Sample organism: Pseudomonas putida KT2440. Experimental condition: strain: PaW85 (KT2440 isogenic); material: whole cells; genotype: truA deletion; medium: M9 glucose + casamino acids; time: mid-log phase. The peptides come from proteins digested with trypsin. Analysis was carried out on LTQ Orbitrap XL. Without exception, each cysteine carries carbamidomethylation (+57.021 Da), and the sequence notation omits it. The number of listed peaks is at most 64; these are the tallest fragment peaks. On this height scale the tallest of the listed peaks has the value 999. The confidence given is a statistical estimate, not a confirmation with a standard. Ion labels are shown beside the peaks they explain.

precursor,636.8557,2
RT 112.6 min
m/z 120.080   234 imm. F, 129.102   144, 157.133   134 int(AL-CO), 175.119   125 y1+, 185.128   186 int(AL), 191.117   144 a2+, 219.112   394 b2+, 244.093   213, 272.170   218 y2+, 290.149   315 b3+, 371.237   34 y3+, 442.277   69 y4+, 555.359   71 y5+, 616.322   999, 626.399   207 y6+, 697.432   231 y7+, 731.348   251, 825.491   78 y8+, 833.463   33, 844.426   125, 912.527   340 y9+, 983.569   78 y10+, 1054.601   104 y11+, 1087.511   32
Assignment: FAAASQAALAVPR
ID confidence: confident, 99%
Molecular formula: C57H93N17O16
Calculated mass: 1271.6986 Da
Backbone bonds with an ion: 11 of 12
Source protein: RNA helicase (hrpA, Q88EC0)
Residues: 997-1009
Species: Pseudomonas putida
Observed mass: 1271.697 Da